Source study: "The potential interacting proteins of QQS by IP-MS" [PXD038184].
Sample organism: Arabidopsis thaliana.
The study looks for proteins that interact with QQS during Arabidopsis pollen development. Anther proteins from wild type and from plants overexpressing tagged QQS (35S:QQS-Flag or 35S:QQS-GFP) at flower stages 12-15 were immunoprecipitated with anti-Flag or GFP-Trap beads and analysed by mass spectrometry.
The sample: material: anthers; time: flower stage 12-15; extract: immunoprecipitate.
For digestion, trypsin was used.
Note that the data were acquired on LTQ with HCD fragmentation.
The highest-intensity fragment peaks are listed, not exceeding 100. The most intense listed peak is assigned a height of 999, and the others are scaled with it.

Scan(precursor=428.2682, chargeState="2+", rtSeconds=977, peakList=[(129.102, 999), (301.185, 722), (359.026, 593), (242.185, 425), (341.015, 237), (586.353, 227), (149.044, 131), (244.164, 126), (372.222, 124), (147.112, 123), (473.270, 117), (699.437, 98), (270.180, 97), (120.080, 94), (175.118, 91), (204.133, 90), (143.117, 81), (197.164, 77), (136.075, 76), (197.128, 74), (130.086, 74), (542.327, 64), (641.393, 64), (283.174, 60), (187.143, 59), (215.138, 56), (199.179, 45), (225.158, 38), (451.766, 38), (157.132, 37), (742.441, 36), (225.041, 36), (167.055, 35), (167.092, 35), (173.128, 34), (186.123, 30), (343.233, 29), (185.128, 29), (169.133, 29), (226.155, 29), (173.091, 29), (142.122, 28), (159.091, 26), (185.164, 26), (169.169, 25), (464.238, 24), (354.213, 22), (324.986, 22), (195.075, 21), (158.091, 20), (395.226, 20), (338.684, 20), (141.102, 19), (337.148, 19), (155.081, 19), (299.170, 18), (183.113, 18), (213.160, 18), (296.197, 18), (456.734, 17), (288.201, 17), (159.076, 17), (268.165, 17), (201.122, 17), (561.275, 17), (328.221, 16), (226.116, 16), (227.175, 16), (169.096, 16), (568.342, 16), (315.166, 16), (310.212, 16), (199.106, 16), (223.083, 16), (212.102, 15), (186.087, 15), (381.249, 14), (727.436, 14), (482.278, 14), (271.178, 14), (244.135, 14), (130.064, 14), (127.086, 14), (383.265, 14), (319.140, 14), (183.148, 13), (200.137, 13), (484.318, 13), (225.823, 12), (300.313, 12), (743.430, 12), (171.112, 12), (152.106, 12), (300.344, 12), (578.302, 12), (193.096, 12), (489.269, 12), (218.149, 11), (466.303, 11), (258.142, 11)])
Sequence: [+57.0215]-VIITAPGK
P(correct): 0.45
Other contenders: [+57.0215]-VLITAPGK (confidence 0.45)
I/L variants: identical fragment masses.
Observed mass: 854.522 Da
Fragment annotation, assuming the first:
129.102: a1
301.185: y3
242.185: a2
586.353: y6
372.222: y4
147.112: y1
473.270: y5
699.437: y7
270.180: b2
204.133: y2
197.128: int(IT-H2O)
130.086: y1-NH3
283.174: y3-H2O
187.143: int(IT-CO)
215.138: int(IT)
199.179: int(II-CO)
186.123: y2-H2O
173.091: int(TA)
354.213: y4-H2O
141.102: int(AP-CO)
155.081: int(PG)
328.221: int(IIT)
226.116: int(APG)
227.175: int(II)
169.096: int(AP)
568.342: y6-H2O
310.212: int(IIT-H2O)
127.086: int(PG-CO)
383.265: b3
466.303: b4-H2O